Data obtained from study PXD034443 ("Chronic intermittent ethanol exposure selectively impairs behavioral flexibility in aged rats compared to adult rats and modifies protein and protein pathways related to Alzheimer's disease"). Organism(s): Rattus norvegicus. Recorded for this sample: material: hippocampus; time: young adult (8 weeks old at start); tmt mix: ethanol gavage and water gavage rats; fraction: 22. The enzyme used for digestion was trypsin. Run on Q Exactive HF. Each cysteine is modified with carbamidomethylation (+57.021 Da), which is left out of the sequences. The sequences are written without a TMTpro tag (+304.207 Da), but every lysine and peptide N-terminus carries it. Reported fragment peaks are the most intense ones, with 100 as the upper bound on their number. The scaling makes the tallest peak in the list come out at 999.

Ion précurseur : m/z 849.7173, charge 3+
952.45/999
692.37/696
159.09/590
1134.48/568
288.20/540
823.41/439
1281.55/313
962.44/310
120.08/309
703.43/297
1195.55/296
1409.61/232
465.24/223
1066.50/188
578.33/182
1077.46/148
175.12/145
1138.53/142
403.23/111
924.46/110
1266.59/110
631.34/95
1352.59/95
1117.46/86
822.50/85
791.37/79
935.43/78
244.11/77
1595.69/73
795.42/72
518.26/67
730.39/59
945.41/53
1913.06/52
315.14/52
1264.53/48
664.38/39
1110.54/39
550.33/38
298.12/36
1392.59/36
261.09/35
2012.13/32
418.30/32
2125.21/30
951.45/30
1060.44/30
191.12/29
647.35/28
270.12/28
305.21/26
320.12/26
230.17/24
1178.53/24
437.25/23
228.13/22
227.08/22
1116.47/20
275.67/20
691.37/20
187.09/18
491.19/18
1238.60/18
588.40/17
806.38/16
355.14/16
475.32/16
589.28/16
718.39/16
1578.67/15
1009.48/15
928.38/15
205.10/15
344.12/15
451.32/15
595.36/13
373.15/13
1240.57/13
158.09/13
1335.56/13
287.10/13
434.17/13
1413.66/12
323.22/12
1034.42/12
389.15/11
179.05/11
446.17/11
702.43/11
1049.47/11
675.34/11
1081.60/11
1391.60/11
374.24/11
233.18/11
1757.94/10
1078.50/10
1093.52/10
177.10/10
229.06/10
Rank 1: CINMEWGAFGDNGCLDDIR [high, 99%]
Modified residues: only the fixed ones | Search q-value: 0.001 | Specificity: one end was not made by the enzyme | Residues the ladder does not order: N12-G13
Ions assigned:
  175.12 y1+
  288.20 y2+
  403.23 y3+
  518.26 y4+
  631.34 y5+
  791.37 y6+
  962.44 y8+
  1077.46 y9+
  1134.48 y10+
  1281.55 y11+
  1352.59 y12+
  1409.61 y13+
  1595.69 y14+
  928.38 y16++
  465.24 b1+
  578.33 b2+
  692.37 b3+
  823.41 b4+
  952.45 b5+
  1138.53 b6+
  1195.55 b7+
  1266.59 b8+
  1413.66 b9+
  158.09 y1-NH3+
  945.41 y8-NH3+
  1060.44 y9-NH3+
  1116.47 y10-H2O+
  1117.46 y10-NH3+
  1264.53 y11-NH3+
  1335.56 y12-NH3+
  1391.60 y13-H2O+
  1392.59 y13-NH3+
  1578.67 y14-NH3+
  675.34 b3-NH3+
  806.38 b4-NH3+
  935.43 b5-NH3+
  1178.53 b7-NH3+
  437.25 a1+
  550.33 a2+
  664.38 a3+
  795.42 a4+
  924.46 a5+
  1110.54 a6+
  1238.60 a8+
  177.10 int. FG-CO
  205.10 int. FG
  228.13 int. IN
  244.11 int. WG
  261.09 int. ME
  287.10 int. GDN
  315.14 int. WGA
  320.12 int. FGD
  344.12 int. GDNG
  355.14 int. EWG-H2O
  373.15 int. EWG
  389.15 int. CLD
  434.17 int. FGDN
  446.17 int. GCLD
  120.08 F immonium
  159.09 W immonium
  305.21 cleaved tag